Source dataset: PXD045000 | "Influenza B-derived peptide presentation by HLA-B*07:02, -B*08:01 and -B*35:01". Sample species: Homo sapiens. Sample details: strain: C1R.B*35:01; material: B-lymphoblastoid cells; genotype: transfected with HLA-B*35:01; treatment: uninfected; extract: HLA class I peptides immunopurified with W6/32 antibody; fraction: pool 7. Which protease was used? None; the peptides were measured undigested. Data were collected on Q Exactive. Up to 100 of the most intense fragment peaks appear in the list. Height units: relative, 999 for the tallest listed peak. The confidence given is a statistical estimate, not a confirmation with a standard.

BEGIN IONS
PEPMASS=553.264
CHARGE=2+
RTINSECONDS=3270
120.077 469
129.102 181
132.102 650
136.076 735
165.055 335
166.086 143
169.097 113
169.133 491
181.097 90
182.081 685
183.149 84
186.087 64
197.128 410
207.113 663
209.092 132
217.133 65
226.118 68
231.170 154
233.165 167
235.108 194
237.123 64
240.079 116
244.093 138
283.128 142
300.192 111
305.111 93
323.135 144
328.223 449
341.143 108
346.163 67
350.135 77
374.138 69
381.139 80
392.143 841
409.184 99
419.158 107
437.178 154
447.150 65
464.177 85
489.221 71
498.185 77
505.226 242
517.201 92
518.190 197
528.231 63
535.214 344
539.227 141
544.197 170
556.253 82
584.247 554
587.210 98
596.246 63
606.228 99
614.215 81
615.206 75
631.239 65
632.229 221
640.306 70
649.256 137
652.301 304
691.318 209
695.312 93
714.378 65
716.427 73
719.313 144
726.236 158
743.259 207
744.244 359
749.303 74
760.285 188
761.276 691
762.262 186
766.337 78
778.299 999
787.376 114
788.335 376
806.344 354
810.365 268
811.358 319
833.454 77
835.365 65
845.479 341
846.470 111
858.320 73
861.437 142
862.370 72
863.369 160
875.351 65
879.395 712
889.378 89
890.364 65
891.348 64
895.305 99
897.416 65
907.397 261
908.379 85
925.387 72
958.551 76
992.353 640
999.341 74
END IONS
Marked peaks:
132.102 y1 +L
231.170 y2 +V
328.223 y3 +P
235.108 b2 +SF
350.135 b3 +D
464.177 b4 +N
535.214 b5 +A
649.256 b6 +N
778.299 b7 +E
875.351 b8 +P
447.150 b4-17
517.201 b5-18
518.190 b5-17
632.229 b6-17
760.285 b7-18
761.276 b7-17
858.320 b8-17
207.113 a2
323.135 NEP-18 internal
341.143 NEP internal
Peptide: SFDNANEPVL [99%]
PTMs: none; Matched intensity: 27%; Bond coverage: 8 of 9; Taxon: Homo sapiens; Residues the ladder does not order: S1-F2